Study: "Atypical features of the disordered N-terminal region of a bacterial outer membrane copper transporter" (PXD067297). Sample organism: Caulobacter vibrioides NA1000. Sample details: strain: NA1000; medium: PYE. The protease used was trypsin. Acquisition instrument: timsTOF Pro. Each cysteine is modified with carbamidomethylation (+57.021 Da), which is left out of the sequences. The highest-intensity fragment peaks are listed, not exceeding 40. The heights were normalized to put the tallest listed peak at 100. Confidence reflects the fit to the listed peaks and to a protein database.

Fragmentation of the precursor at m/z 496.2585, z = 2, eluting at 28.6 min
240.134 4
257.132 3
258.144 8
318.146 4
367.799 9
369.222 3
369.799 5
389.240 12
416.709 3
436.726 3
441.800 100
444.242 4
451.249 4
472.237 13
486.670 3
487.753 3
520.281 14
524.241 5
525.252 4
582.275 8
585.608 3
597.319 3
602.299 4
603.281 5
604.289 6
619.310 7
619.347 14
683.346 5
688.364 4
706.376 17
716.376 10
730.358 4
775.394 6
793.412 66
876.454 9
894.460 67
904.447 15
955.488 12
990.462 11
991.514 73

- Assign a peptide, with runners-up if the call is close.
  1) PTSSVMLEK 99%

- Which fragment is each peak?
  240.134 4 n/a
257.132 3 n/a
258.144 8 a3
318.146 4 internal-SVM
367.799 9 n/a
369.222 3 n/a
369.799 5 n/a
389.240 12 y3
416.709 3 n/a
436.726 3 n/a
441.800 100 n/a
444.242 4 a5
451.249 4 n/a
472.237 13 b5
486.670 3 n/a
487.753 3 parent-NH3^2
520.281 14 y4
524.241 5 n/a
525.252 4 n/a
582.275 8 n/a
585.608 3 n/a
597.319 3 n/a
602.299 4 n/a
603.281 5 b6
604.289 6 n/a
619.310 7 n/a
619.347 14 y5
683.346 5 n/a
688.364 4 y6-H2O
706.376 17 y6
716.376 10 n/a
730.358 4 n/a
775.394 6 y7-H2O
793.412 66 y7
876.454 9 y8-H2O
894.460 67 y8
904.447 15 n/a
955.488 12 n/a
990.462 11 n/a
991.514 73 parent